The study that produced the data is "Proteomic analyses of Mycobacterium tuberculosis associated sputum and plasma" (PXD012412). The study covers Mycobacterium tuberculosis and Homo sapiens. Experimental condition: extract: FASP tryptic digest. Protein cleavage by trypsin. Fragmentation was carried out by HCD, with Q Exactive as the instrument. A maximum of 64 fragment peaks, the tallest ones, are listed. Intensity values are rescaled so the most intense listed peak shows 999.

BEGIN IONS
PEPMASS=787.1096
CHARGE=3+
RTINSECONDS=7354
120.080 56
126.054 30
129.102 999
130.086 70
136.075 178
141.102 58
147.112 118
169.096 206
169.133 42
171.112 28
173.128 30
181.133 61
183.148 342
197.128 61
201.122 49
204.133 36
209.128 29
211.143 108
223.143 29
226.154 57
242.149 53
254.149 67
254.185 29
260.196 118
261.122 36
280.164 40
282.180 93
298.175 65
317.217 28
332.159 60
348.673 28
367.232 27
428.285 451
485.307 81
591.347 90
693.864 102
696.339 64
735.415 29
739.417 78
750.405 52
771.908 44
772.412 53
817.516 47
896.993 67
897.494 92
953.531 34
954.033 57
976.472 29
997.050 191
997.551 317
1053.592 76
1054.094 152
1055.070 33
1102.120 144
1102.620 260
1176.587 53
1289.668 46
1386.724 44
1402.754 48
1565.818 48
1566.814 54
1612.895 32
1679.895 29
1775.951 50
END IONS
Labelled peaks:
120.080: Imm-F
129.102: a1
130.086: y1-17
136.075: Imm-Y
141.102: internal PA-28
147.112: y1
169.096: internal PA
173.128: internal IS-28
183.148: internal PI-28
201.122: internal IS
211.143: internal PI
226.154: a2
254.149: b2
260.196: y2
261.122: internal YP
280.164: internal PIS-18
282.180: internal PAI
298.175: internal PIS
332.159: internal YPA
367.232: b3
428.285: y4
591.347: y5
739.417: y12(2+)
771.908: b13(2+)
772.412: b13(2+) isotope
817.516: y7
896.993: y15(2+)
897.494: y15(2+) isotope
953.531: y16(2+)
954.033: y16(2+) isotope
997.050: y17(2+)
997.551: y17(2+) isotope
1053.592: y18(2+)
1054.094: y18(2+) isotope
1102.120: y19(2+)
1102.620: y19(2+) isotope
1775.951: y15-17
Best candidate: [+57.0215]-VPISLSIDRLEFDLLYPAIK [fairly high]
Modifications: carbamidomethylation on the N-terminus | Protein match: BPI fold-containing family B member 1 (BPIFB1, Q8TDL5) | Position in protein: 221-240 | Organism: Homo sapiens